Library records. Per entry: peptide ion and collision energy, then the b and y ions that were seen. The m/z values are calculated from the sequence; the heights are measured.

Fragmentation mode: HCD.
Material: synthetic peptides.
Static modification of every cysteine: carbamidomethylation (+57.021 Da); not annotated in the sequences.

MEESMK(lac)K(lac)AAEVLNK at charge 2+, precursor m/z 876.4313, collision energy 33
"147.113","26" <y1>
"261.090","96" <b2>
"261.156","92" <y2>
"374.240","64" <y3>
"390.133","34" <b3>
"473.308","41" <y4>
"477.165","20" <b4>
"572.832","12" <y9++>
"575.760","2" <b9++>
"602.351","37" <y5>
"608.205","7" <b5>
"673.388","50" <y6>
"744.425","100" <y7>
"808.322","7" <b6>
"944.541","98" <y8>
"1008.438","5" <b7>
"1079.475","8" <b8>
"1144.657","66" <y9>
"1150.512","6" <b9>
"1275.698","26" <y10>
"1279.554","6" <b10>
"1362.730","39" <y11>
"1491.772","19" <y12>
"1620.815","3" <y13>

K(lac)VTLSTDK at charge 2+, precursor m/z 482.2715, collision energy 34
"147.113","10" <y1>
"262.140","14" <y2>
"300.192","13" <b2>
"363.187","15" <y3>
"382.213","1" <y7++>
"401.239","11" <b3>
"450.219","33" <y4>
"514.324","1" <b4>
"563.304","14" <y5>
"601.356","1" <b5>
"664.351","100" <y6>
"763.420","25" <y7>
"817.430","1" <b7>

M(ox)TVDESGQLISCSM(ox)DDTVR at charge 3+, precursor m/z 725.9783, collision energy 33
"175.119","100" <y1>
"274.187","31" <y2>
"375.235","29" <y3>
"592.228","27" <b5>
"605.289","31" <y5>
"839.356","39" <y7>
"864.340","30" <b8>

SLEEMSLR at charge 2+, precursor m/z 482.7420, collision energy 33
"175.119","30" <y1>
"201.123","32" <b2>
"253.641","1" <y4++>
"288.203","6" <y2>
"330.166","3" <b3>
"375.235","15" <y3>
"506.276","29" <y4>
"635.318","37" <y5>
"764.361","100" <y6>

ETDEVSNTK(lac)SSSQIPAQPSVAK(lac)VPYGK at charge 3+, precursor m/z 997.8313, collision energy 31
"147.113","16" <y1>
"204.134","15" <y2>
"231.098","6" <b2>
"346.124","7" <b3>
"367.198","11" <y3>
"464.250","100" <y4>
"475.167","9" <b4>
"538.741","5" <b9++>
"559.316","26" <y10++>
"563.319","25" <y5>
"574.235","5" <b5>
"582.257","2" <b10++>
"623.346","1" <y11++>
"625.773","5" <b11++>
"707.390","35" <y13++>
"763.435","13" <y6>
"763.932","9" <y14++>
"775.310","2" <b7>
"834.472","19" <y7>
"876.358","1" <b8>
"933.540","9" <y8>
"1020.572","5" <y9>
"1076.474","2" <b9>
"1117.625","56" <y10>
"1245.684","2" <y11>
"1250.538","1" <b11>
"1264.622","2" <b23++>
"1316.721","1" <y12>
"1413.774","26" <y13>
"1465.629","5" <b13>
"1578.713","3" <b14>

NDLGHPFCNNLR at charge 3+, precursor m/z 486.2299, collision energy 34
"175.119","38" <y1>
"230.077","9" <b2>
"288.203","9" <y2>
"338.663","1" <y5++>
"343.161","3" <b3>
"402.246","10" <y3>
"460.724","12" <y7++>
"516.289","13" <y4>
"529.253","2" <y8++>
"557.764","7" <y9++>
"614.306","2" <y10++>
"671.820","1" <y11++>
"676.320","17" <y5>
"823.388","14" <y6>
"920.441","100" <y7>

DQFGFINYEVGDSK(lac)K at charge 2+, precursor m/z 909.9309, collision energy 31
"147.113","26" <y1>
"244.093","100" <b2>
"347.229","14" <y2>
"391.161","25" <b3>
"434.261","25" <y3>
"448.183","8" <b4>
"549.288","7" <y4>
"556.267","1" <y9++>
"595.251","20" <b5>
"606.309","60" <y5>
"705.378","22" <y6>
"708.335","16" <b6>
"788.388","1" <y13++>
"822.378","2" <b7>
"834.420","10" <y7>
"852.417","5" <y14++>
"997.484","20" <y8>
"1111.527","57" <y9>
"1224.611","27" <y10>
"1270.574","1" <b11>
"1371.679","14" <y11>
"1385.601","1" <b12>
"1428.701","24" <y12>
"1575.769","1" <y13>